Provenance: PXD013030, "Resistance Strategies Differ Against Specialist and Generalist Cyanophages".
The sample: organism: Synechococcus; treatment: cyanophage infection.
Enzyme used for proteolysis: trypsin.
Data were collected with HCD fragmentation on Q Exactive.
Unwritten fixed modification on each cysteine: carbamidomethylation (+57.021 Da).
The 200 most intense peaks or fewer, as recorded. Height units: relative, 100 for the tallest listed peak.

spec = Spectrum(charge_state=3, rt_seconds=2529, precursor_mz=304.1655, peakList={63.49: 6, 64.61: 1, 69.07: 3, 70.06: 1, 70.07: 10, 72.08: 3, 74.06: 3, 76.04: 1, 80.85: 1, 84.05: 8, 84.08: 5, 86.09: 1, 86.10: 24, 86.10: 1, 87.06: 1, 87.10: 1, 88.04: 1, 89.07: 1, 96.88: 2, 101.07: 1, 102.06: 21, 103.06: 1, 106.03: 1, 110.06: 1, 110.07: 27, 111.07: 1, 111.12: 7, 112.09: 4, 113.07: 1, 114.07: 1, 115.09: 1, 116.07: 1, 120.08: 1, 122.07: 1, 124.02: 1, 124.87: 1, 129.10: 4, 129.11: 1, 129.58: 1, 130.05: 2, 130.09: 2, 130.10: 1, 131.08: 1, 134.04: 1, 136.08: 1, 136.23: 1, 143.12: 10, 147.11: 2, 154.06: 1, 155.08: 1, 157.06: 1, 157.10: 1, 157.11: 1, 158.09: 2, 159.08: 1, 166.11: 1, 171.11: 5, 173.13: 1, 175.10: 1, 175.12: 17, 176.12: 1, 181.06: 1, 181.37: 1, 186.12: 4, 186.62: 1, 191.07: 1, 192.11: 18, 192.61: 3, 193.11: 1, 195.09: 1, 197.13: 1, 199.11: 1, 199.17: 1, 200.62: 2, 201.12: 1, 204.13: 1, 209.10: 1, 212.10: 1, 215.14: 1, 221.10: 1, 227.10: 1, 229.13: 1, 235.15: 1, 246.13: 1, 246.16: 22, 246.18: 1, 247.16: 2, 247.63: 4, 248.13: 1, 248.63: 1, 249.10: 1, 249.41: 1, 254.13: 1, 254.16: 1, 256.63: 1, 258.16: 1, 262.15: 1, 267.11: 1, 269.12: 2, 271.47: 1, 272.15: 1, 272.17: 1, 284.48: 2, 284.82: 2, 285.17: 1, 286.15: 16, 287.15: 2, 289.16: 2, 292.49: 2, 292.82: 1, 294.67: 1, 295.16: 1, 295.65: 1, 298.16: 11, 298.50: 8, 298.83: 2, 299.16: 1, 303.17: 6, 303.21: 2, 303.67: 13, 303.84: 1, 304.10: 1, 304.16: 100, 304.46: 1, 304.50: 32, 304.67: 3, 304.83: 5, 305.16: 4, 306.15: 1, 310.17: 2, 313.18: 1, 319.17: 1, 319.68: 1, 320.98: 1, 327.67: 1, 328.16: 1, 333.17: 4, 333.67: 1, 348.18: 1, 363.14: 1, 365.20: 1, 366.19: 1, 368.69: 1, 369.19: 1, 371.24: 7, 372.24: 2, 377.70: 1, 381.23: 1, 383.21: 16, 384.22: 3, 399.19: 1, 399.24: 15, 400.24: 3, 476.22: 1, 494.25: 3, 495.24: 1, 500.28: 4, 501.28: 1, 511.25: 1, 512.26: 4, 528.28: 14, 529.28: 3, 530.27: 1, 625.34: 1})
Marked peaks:
precursor^3 304.16
precursor^3 iso1 304.50
imm. H 110.07
imm. L/I 86.10
y2 246.16
imm. E 102.06
y3^2 192.11
y1 175.12
y3 383.21
b2 286.15
b3 399.24
b4 528.28
precursor-H2O^3 298.16
imm. E-H2O 84.05
precursor-H2O^3 iso1 298.50
a3 371.24
precursor^3 iso2 304.83
y4 512.26
a4 500.28
y4-H2O^2 247.63
b5^2 333.17
imm. R-NH3 112.09
y3 iso1 384.22
y3^2 iso1 192.61
b4 iso1 529.28
b3 iso1 400.24
y4-H2O 494.25
y2 iso1 247.16
precursor-H2O^3 iso2 298.83
b2 iso1 287.15
b2-NH3 269.12
y1-NH3 158.09
a3 iso1 372.24
y2-NH3 229.13
a2 258.16
y1-H2O 157.11
y1 iso1 176.12
b5^2 iso1 333.67
y4^2 256.63
imm. H iso1 111.07
imm. L/I iso1 87.10
b3-H2O 381.23
y3-NH3 366.19
imm. E iso1 103.06
b4-NH3 511.25
a1 129.11
b6^2 368.69
y6^2 377.70
internal EH-H2O 249.10
y4-H2O^2 iso1 248.13
internal HA 209.10
a4 iso1 501.28
y5 625.34
y5^2 313.18
y3^2 iso2 193.11
internal EH 267.11
Likeliest peptide: REIEHAR
Reliability: strong, 90%
Next best: none close
Cleavages seen: 6 of 6
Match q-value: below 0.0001